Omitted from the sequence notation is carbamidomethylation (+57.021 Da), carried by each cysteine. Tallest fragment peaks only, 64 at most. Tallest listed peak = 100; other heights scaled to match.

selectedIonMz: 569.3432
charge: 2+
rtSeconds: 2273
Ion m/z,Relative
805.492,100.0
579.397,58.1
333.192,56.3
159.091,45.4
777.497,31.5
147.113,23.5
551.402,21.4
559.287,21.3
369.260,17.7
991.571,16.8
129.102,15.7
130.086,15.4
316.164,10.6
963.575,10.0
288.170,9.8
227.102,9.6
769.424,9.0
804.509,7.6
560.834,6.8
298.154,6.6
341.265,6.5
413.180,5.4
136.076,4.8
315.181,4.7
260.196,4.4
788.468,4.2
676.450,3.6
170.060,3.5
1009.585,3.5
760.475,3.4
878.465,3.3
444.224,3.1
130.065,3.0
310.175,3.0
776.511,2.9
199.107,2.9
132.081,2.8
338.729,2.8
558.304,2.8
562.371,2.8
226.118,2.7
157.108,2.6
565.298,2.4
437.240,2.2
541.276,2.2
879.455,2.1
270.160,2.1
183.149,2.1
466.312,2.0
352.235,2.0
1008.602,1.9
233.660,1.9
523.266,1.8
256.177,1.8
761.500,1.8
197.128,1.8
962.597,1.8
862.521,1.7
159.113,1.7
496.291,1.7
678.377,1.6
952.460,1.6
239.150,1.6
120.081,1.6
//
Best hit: RVIPLPQ(deam)WK
Posterior probability: 0.99
Modified residues: deamidation on Q7; Calculated mass: 1136.6706 Da; Precursor mass error: +1.1 ppm; Cleavages seen: 7 of 8; Species: Homo sapiens; Stretches of unproven order: R1-V2
Fragment matches:
* 147.113 = y1+ +K
* 333.192 = y2+ +W
* 559.287 = y4+ +PQ(deam)
* 769.424 = y6+ +PL
* 256.177 = b2+ +RV
* 369.260 = b3+ +I
* 466.312 = b4+ +P
* 233.660 = b4++
* 579.397 = b5+ +L
* 676.450 = b6+ +P
* 338.729 = b6++
* 805.492 = b7+ +Q(deam)
* 991.571 = b8+ +W
* 496.291 = b8++
* 129.102 = y1-H2O+
* 130.086 = y1-NH3+
* 315.181 = y2-H2O+
* 316.164 = y2-NH3+
* 444.224 = y3-H2O+
* 541.276 = y4-H2O+
* 239.150 = b2-NH3+
* 352.235 = b3-NH3+
* 562.371 = b5-NH3+
* 788.468 = b7-NH3+
* 341.265 = a3+
* 551.402 = a5+
* 777.497 = a7+
* 963.575 = a8+
* 560.834 = precursor-NH3++
* 199.107 = int(PQ(deam)-CO)
* 227.102 = int(PQ(deam))
* 413.180 = int(PQ(deam)W)
* 437.240 = int(PLPQ(deam))
* 159.091 = imm(W)

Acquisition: Origin (species): Homo sapiens. For digestion, trypsin was used. Fragmentation technique: HCD.